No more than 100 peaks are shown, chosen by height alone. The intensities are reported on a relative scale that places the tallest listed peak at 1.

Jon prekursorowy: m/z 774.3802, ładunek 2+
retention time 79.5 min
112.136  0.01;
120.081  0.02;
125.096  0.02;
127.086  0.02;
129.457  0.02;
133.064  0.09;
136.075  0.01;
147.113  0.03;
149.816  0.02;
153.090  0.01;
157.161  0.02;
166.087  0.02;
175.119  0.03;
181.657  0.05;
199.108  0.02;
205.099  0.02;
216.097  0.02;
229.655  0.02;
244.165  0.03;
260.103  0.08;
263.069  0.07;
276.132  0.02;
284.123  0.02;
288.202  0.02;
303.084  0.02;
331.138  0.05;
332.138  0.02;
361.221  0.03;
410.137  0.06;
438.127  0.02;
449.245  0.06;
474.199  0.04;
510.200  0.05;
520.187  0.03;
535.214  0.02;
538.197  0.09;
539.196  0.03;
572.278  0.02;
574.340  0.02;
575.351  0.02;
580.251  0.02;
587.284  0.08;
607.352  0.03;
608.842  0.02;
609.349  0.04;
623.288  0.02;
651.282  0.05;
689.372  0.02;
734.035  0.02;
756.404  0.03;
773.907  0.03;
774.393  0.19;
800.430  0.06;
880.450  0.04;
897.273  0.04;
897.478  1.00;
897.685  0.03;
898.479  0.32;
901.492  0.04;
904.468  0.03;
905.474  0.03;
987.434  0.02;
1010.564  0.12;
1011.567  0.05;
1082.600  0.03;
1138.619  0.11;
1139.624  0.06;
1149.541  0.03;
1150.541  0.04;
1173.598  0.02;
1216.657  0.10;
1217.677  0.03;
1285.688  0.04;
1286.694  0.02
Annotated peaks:
ion	m/z
y1 +R	175.12
y3 +SV	361.22
y5 +VN	574.34
y7 +PE	800.43
y8 +P	897.48
y8^2	449.25
y9 +L	1010.56
y11 +GA	1138.62
y12 +F	1285.69
b2 +M[+15.9949]D	263.07
b3 +F	410.14
b5 +GA	538.20
b6 +L	651.28
y8-NH3	880.45
b5-CH4SO	474.20
b5-H2O	520.19
b6-CH4SO	587.28
a5	510.20
a6	623.29
internal FG	205.10
internal FGA	276.13
immonium F	120.08
b5 iso1	539.20
y8 iso1	898.48
y9 iso1	1011.57
y11 iso1	1139.62
y12 iso1	1286.69
Top hit: M[+15.9949]DFGALPPEVNSVR (confidence 99%)
PTMs: oxidation on M1
Formula: C67H106N18O22S
Calculated mass: 1546.7450 Da
Precursor mass error: +0.6 ppm
Explained intensity: 63%
Backbone bonds with an ion: 8 of 13
Measured neutral mass: 1546.746 Da

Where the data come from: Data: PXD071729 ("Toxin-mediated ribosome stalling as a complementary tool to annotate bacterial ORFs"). Sample organism: Mycobacterium tuberculosis H37Rv. The protease used was trypsin. Note that the instrument was Orbitrap Eclipse.